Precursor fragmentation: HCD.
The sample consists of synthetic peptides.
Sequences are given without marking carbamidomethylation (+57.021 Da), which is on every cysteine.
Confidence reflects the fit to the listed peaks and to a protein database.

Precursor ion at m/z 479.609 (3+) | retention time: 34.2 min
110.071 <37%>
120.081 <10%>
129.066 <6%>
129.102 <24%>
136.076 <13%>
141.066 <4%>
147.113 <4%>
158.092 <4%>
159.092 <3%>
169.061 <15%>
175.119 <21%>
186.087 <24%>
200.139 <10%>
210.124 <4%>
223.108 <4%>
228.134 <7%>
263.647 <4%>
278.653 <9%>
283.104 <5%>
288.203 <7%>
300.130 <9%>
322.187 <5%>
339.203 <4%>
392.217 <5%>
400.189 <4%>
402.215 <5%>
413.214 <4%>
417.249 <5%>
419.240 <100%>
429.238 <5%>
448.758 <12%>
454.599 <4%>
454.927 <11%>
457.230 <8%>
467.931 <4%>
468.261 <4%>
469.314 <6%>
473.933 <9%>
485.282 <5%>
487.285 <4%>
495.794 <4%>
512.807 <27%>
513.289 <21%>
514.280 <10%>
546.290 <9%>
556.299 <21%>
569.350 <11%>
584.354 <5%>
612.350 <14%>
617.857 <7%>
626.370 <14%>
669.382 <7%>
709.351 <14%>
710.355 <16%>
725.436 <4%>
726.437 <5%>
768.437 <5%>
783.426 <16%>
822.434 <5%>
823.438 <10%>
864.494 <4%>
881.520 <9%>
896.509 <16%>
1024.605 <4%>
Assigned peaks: {"175.119": "y(1)", "322.187": "y(2)", "419.240": "y(3)", "210.124": "y(3)++", "556.299": "y(4)", "278.653": "y(4)++", "669.382": "y(5)", "783.426": "y(6)", "392.217": "y(6)++", "896.509": "y(7)", "448.758": "y(7)++", "1024.605": "y(8)", "512.807": "y(8)++", "569.350": "y(9)++", "626.370": "y(10)++", "186.087": "b(2)", "300.130": "b(3)", "413.214": "b(4)", "768.437": "b(7)", "881.520": "b(8)", "402.215": "y(3)-NH3", "617.857": "y(10)-NH3++", "169.061": "b(2)-NH3", "283.104": "b(3)-NH3", "864.494": "b(8)-NH3", "158.092": "a(2)", "473.933": "parent-NH3+++", "200.139": "internal-NL-CO", "228.134": "internal-NL", "469.314": "internal-NLKL", "110.071": "Imm-H", "120.081": "Imm-F"}
Candidate sequences:
#1 GQNLKLNLHPFR	0.99
PTMs: none
Calculated mass: 1435.8048 Da
Intensity explained: 64%